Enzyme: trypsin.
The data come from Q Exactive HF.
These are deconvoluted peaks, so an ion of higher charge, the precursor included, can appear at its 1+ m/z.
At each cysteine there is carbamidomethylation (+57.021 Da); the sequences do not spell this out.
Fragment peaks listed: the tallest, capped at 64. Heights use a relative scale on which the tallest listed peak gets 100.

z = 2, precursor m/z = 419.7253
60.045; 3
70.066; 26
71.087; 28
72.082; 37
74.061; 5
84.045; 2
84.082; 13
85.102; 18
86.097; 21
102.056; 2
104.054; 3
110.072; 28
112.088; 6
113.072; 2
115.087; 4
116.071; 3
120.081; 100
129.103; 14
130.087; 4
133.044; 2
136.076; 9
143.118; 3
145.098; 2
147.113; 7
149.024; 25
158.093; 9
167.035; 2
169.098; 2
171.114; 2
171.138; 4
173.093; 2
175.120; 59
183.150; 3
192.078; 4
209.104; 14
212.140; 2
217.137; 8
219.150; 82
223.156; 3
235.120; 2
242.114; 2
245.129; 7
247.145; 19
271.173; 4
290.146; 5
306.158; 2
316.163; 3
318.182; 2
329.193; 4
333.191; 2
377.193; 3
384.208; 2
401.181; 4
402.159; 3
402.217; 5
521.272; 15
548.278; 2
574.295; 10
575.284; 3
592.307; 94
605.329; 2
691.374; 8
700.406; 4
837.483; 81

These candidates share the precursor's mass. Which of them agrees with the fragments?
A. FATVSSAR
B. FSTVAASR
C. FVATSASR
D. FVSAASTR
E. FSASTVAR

Best fit: C
The counts of b and y ions that match are 3 for A, 3 for B, 7 for C, 4 for D and 2 for E.

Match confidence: probable
Marked peaks: 60.045: imm. S, 72.082: imm. V, 74.061: imm. T, 112.088: imm. R-NH3, 120.081: imm. F, 143.118: internal VA-CO, 145.098: internal AT-CO, 158.093: y_1-NH3, 171.114: internal VA, 173.093: internal AT, 175.120: y_1, 219.150: a_2, 245.129: y_2-NH3, 247.145: b_2, 316.163: y_3-NH3, 318.182: b_3, 333.191: y_3, 521.272: y_5, 574.295: y_6-H2O, 575.284: y_6-NH3, 592.307: y_6, 691.374: y_7